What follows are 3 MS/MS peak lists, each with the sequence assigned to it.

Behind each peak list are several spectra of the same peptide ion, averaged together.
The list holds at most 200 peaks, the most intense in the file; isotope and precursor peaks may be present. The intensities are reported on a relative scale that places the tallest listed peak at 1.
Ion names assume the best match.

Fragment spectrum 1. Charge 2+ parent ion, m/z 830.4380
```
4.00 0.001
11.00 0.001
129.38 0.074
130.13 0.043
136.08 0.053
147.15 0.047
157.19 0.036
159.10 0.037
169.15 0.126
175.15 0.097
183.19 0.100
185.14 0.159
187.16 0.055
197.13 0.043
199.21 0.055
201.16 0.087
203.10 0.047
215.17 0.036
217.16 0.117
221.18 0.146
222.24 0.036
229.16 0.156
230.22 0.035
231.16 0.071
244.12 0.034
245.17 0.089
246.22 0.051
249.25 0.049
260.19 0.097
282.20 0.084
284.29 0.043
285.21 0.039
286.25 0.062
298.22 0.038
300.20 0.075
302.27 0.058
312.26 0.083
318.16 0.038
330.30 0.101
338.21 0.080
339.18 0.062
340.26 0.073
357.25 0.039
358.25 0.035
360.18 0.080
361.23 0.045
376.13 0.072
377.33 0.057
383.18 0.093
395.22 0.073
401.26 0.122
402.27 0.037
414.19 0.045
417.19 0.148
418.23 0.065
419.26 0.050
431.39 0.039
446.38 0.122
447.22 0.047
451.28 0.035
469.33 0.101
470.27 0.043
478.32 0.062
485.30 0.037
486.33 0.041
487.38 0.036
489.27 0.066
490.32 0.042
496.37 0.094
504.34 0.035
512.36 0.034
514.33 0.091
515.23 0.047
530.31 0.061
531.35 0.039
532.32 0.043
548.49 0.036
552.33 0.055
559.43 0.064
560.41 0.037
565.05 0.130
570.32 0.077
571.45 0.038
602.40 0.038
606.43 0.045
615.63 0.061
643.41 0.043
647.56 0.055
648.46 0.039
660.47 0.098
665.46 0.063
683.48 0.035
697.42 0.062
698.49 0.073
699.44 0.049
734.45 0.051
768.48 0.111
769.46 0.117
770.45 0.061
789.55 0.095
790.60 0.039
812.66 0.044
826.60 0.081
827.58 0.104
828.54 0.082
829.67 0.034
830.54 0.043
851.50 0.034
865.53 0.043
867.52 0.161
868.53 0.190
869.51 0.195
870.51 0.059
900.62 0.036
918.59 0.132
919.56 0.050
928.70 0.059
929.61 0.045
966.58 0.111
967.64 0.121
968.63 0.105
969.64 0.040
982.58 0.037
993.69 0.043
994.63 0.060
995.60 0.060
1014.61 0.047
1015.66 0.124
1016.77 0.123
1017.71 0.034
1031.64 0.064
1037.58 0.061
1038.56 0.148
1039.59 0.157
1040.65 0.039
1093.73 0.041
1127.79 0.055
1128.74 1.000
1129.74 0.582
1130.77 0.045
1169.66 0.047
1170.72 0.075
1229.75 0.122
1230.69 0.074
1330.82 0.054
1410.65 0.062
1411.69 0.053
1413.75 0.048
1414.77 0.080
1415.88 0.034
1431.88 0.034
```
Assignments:
m/z 147.15: y(1)
m/z 201.16: a(2)
m/z 229.16: b(2)
m/z 260.19: y(2)
m/z 302.27: a(3)
m/z 312.26: b(3)-H2O
m/z 330.30: b(3)
m/z 431.39: b(4)
m/z 446.38: y(4)
m/z 447.22: y(4) 13C
m/z 504.34: a(5)
m/z 514.33: b(5)-H2O
m/z 532.32: b(5)
m/z 559.43: y(5)
m/z 565.05: y(10)++
m/z 660.47: y(6)
m/z 789.55: y(7)
m/z 790.60: y(7) 13C
m/z 900.62: y(8)-H2O
m/z 918.59: y(8)
m/z 919.56: y(8) 13C
m/z 982.58: b(9)-H2O
m/z 1014.61: y(9)-NH3
m/z 1031.64: y(9)
m/z 1128.74: y(10)
m/z 1129.74: y(10) 13C
m/z 1229.75: y(11)
m/z 1230.69: y(11) 13C
m/z 1330.82: y(12)
m/z 1414.77: y(13)-NH3
m/z 1415.88: y(13)-NH3 13C
m/z 1431.88: y(13)
Best match: IDTTTPIEETIGELK, probability 0.99
Share of listed intensity explained: 32%

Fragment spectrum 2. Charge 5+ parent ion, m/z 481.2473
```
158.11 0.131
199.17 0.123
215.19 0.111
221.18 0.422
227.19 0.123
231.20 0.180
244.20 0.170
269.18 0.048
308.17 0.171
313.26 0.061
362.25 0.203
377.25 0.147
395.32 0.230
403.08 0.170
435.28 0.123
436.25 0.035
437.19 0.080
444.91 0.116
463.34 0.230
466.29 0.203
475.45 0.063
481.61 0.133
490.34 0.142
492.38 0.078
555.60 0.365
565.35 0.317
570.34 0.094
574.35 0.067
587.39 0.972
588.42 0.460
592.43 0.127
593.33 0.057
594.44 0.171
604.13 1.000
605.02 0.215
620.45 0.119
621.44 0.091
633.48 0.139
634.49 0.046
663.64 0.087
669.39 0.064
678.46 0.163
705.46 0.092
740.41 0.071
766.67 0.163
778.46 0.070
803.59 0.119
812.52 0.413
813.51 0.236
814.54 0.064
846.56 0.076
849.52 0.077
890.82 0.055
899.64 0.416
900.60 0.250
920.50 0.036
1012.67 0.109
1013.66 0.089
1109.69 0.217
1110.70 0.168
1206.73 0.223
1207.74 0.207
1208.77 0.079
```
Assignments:
m/z 158.11: y(1)-NH3
m/z 221.18: a(2)
m/z 231.20: b(2)-H2O
m/z 403.08: y(10)+++
m/z 490.34: y(3)
m/z 492.38: b(5)
m/z 555.60: y(9)++
m/z 570.34: y(4)-NH3
m/z 587.39: y(4)
m/z 588.42: y(4) 13C
m/z 604.13: y(10)++
m/z 663.64: y(11)-H2O++
m/z 766.67: y(13)++
m/z 812.52: y(6)
m/z 813.51: y(6) 13C
m/z 899.64: y(7) or y(15)++
m/z 1012.67: y(8)
m/z 1013.66: y(8) 13C
m/z 1109.69: y(9)
m/z 1110.70: y(9) 13C
m/z 1206.73: y(10)
m/z 1207.74: y(10) 13C
Best match: FTAATLEHGMHPPISPKPEWR, probability 0.99
Share of listed intensity explained: 56%

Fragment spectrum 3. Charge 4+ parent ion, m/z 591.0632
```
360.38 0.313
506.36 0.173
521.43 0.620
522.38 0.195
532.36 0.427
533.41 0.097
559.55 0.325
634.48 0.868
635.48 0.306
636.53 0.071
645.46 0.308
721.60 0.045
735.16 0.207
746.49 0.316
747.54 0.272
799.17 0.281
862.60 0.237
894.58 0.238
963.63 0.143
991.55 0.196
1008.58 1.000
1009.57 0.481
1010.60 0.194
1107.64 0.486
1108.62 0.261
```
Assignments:
m/z 521.43: b(4)
m/z 522.38: b(4) 13C
m/z 532.36: y(4)
m/z 533.41: y(4) 13C
m/z 559.55: b(10)++
m/z 634.48: b(5)
m/z 635.48: b(5) 13C
m/z 645.46: y(5)
m/z 735.16: b(13)++
m/z 746.49: y(6)
m/z 799.17: y(14)-H2O++
m/z 862.60: b(7)
m/z 963.63: b(8)
m/z 991.55: y(8)-NH3
m/z 1008.58: y(8)
m/z 1009.57: y(8) 13C
m/z 1107.64: y(9)
m/z 1108.62: y(9) 13C
Best match: HRINIIDTPGHVDFTLEVER, probability 0.99
Share of listed intensity explained: 84%

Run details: Origin (species): Zea mays. Tandem mass spectra were obtained by HCD. Expect fragment mass errors of up to 0.5 m/z.